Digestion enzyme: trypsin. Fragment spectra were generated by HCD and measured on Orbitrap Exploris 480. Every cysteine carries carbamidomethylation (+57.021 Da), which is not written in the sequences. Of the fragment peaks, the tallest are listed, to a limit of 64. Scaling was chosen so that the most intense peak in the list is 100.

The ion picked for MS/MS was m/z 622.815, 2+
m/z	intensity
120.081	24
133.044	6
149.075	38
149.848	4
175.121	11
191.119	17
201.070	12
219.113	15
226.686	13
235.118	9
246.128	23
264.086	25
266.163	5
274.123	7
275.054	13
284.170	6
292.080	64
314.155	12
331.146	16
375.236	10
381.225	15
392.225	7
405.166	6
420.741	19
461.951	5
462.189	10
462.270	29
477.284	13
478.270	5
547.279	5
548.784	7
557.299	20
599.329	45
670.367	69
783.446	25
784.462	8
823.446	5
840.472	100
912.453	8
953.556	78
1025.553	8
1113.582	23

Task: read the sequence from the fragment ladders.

The neutral mass calculated from the precursor m/z 622.815 and charge 2+ is 1243.615 Da.

y series, read from the C-terminus, starting from water plus a proton (19.018):
y1 175.121: +156.103 = R
y3 375.236: +200.115 = a mass that would fit L/I + S, or T + V
y4 462.270: +87.034 = S
y5 599.329: +137.059 = H
y6 670.367: +71.038 = A
y7 783.446: +113.079 = L/I
y8 840.472: +57.026 = G
y9 953.556: +113.084 = L/I
y10 1113.582: +160.026 = C(+57.02)
Mass difference, last y ion to MH+: 131.04 = M

The b series goes from the N-terminus, and its starting value is a proton (1.007):
b2 292.080: +291.073 = a mass that would fit C(+57.02) + M
b3 405.166: +113.086 = L/I
b4 462.189: +57.023 = G

These singly charged ions give only part of the sequence: MCLGLAHS[gap 200.115]R. Each L may be isoleucine.

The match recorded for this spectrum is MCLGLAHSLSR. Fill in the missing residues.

The gap of 200.115 is LS, calculated 200.116.
The whole peptide comes to 1243.617 Da, against 1243.615 measured.

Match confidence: 99%
Peak identities: immonium C(cam) (133.044); y1 (175.121); internal CL-CO (246.128); a2 (264.086); internal CL (274.123); b2 (292.080); internal CLG (331.146); y3 (375.236); y7++ (392.225); b3 (405.166); y8++ (420.741); b4 (462.189); y4 (462.270); y9++ (477.284); y10-NH3++ (548.784); y10++ (557.299); y5 (599.329); y6 (670.367); y7 (783.446); y8-NH3 (823.446); y8 (840.472); y9 (953.556); y10 (1113.582)